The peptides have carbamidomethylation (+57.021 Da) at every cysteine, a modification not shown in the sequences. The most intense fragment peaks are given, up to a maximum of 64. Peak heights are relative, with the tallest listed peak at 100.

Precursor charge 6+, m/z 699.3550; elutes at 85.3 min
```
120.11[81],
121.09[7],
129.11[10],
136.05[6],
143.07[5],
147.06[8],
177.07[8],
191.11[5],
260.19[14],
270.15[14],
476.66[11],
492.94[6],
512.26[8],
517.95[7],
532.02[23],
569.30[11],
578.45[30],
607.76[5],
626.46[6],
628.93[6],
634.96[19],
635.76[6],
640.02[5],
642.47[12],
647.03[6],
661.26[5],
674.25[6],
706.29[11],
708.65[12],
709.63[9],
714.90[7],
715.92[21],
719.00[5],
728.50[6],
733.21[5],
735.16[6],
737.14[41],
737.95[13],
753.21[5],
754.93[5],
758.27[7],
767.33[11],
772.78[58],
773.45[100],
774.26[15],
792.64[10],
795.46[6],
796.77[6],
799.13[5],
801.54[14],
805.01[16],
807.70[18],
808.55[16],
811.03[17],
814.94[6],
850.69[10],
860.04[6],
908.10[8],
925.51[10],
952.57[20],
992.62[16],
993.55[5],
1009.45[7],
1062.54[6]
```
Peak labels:
147.06: y1+
260.19: y2+
512.26: y4+
569.30: y5+
706.29: y6+
992.62: y9+
578.45: y10++
634.96: y11++
708.65: y12++
737.14: y13++
772.78: y14++
925.51: b9+
1062.54: b10+
532.02: b10++
850.69: b16++
908.10: b17++
715.92: b21+++
773.45: b23+++
811.03: b24+++
129.11: y1-H2O+
120.11: F immonium
136.05: Y immonium
993.55: y9+ isotope
Putative peptide: GDERVTVPAHPVDKVVDTTGAGDLFAAGFLYGQTHGHDLK
P(correct): 99%
Modified residues: none | Calculated monoisotopic mass: 4190.0821 Da | Matched intensity: 61% | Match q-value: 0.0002 | Measured neutral mass: 4190.086 Da

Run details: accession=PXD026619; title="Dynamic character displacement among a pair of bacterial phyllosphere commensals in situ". Species in the dataset: Rhizobium sp. Leaf68 and Sphingomonas sp. Leaf257. Proteolysis: trypsin. Recorded with HCD fragmentation (instrument: Orbitrap Fusion). Fragment tolerance: 0.5 m/z.